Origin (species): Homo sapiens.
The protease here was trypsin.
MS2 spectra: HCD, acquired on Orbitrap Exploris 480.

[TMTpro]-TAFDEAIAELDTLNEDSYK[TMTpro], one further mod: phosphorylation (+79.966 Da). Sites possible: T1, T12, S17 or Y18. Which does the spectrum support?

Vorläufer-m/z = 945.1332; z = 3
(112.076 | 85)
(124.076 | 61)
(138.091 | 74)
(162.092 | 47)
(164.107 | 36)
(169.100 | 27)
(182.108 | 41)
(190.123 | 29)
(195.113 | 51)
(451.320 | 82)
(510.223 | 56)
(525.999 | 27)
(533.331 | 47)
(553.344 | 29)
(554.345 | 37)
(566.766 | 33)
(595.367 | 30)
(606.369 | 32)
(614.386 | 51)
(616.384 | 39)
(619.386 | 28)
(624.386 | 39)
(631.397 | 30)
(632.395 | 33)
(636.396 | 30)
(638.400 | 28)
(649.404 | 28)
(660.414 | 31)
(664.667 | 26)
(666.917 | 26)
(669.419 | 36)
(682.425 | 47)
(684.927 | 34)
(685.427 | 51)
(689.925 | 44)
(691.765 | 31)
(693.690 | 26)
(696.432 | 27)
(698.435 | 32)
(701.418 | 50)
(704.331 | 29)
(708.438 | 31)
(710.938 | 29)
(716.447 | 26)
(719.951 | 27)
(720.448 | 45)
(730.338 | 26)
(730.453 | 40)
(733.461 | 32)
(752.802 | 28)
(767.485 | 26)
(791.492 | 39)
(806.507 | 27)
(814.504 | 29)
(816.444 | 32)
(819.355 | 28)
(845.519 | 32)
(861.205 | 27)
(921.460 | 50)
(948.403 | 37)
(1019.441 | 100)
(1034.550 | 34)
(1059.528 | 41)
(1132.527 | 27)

T1 is the modified position, so the peptide reads [TMTpro]-T[Phospho]AFDEAIAELDTLNEDSYK[TMTpro]. What is seen for b3 at 704.331, b5 at 948.403 and b6 at 1019.441 fits T1 and does not fit T12. Putting the modification on T1 matches y3 at 701.418, b6 at 1019.441 and y6 at 1059.528; putting it on S17 does not. Checked against y2 at 614.386, y3 at 701.418 and b6 at 1019.441: T1 fits, no fit for Y18.

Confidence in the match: strong, 90%
Ions assigned:
| m/z | ion |
|---|---|
| 451.320 | y1 |
| 614.386 | y2 |
| 701.418 | y3 |
| 816.444 | y4 |
| 1059.528 | y6 |
| 704.331 | b3 |
| 819.355 | b4 |
| 948.403 | b5 |
| 1019.441 | b6 |
| 1132.527 | b7 |
| 921.460 | b6-98 |
| 1034.550 | b7-98 |